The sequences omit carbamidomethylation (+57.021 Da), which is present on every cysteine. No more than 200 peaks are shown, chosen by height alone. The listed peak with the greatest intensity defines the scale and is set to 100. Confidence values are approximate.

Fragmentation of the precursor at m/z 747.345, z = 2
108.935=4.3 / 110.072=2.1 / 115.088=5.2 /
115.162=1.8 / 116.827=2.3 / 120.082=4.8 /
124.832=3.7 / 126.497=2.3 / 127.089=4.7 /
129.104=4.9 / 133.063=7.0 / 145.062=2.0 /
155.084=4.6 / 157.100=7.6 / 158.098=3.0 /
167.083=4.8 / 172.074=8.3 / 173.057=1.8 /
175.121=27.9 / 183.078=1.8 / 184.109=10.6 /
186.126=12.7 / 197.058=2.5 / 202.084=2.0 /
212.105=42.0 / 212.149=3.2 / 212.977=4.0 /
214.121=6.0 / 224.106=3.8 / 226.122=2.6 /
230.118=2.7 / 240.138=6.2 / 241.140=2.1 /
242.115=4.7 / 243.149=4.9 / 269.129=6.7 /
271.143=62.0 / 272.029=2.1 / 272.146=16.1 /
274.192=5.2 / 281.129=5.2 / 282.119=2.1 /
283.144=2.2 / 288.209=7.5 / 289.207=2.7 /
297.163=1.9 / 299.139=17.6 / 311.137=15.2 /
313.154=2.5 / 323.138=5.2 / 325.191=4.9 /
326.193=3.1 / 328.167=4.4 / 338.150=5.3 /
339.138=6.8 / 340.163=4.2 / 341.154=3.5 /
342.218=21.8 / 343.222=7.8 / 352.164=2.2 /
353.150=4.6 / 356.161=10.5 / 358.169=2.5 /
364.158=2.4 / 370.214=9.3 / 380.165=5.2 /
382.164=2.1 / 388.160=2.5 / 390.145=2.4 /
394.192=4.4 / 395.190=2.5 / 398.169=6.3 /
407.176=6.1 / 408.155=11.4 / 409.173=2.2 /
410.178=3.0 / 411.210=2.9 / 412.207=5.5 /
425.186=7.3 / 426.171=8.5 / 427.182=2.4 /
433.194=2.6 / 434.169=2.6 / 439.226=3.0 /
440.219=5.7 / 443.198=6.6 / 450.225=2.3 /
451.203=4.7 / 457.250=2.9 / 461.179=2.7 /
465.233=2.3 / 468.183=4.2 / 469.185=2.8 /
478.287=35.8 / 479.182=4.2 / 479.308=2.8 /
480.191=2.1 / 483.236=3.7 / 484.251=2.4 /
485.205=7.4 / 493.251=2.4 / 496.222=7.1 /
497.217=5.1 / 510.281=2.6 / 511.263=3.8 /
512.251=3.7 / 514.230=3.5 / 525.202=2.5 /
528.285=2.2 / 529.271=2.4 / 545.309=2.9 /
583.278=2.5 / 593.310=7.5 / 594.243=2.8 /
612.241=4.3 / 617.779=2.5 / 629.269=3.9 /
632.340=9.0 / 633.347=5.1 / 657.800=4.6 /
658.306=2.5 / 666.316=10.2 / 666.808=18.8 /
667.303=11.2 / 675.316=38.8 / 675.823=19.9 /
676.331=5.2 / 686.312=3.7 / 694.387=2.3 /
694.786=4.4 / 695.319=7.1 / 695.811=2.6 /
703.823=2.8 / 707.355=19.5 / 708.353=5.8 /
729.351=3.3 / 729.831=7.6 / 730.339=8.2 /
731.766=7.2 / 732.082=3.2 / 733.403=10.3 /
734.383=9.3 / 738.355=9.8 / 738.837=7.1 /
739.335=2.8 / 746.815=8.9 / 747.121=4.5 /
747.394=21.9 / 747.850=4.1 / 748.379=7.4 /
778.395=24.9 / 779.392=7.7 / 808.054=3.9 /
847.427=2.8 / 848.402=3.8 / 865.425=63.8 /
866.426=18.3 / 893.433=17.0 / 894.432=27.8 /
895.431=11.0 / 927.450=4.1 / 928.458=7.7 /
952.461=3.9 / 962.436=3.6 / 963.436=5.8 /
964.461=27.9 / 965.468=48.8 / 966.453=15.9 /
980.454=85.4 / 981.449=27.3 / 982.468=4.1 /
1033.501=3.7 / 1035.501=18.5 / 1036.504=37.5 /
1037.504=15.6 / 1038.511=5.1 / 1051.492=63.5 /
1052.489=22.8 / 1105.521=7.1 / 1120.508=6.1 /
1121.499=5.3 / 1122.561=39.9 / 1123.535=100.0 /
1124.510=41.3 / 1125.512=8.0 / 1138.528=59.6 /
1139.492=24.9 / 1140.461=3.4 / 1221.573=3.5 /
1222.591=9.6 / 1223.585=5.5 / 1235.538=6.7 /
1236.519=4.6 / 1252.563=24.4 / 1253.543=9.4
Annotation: y1 at 175.12; y2 at 274.19; y4 at 478.29; y5 at 593.31; y6 at 707.36; y7 at 778.40; y8 at 865.43; y9 at 980.45; y10 at 1051.49; y11 at 1138.53; y12 at 1252.56; y13²⁺ at 675.32; y14²⁺ at 703.82; b2 at 145.06; b3 at 242.12; b4 at 356.16; b5 at 443.20; b6 at 514.23; y8-NH3 at 848.40; y9-H2O at 962.44; y9-NH3 at 963.44; y11-H2O at 1120.51; y12-NH3 at 1235.54; y12-H2O²⁺ at 617.78; y13-H2O²⁺ at 666.32; y13-NH3²⁺ at 666.81; y14-NH3²⁺ at 695.32; b3-H2O at 224.11; b4-H2O at 338.15; b4-NH3 at 339.14; b5-H2O at 425.19; b5-NH3 at 426.17; b6-H2O at 496.22; a3 at 214.12; a4 at 328.17; parent-NH3²⁺ at 738.84; int GPN at 269.13; int PNS-H2O at 281.13; int PNS at 299.14; int NDGF at 434.17; int PNSAD at 485.21; imm(F) at 120.08; y13²⁺+i at 675.82; y13²⁺+2i at 676.33; y6+i at 708.35; parent-NH3²⁺+i at 739.34; y7+i at 779.39; y8+i at 866.43; y9+i at 981.45; y10+i at 1052.49
Peptide candidates:
  SGPNSADSANDGFVR	confident
Formula: C60H92N20O25; Calculated monoisotopic mass: 1492.6542 Da; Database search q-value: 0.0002; Source protein: Heterogeneous nuclear ribonucleoprotein F (HNRNPF, P52597); Residues: 100-114; Protein's organism: Homo sapiens; Neutral mass: 1492.675 Da; Peptide ends: one end was not made by the enzyme; Order taken from the database: G12-F13

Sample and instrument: The origin of the sample is Homo sapiens. Human proximal tubular HK-2 cells were exposed to sodium oxalate (with sodium selenite also studied) to investigate oxalate-induced injury and ferroptosis by label-free proteomics. These runs hold untreated HK-2 cells and sodium oxalate-treated cells, three replicates each. The sample: strain: HK-2; material: cells; treatment: sodium oxalate. Proteins were digested with trypsin. How were the spectra acquired? On Q Exactive, using HCD.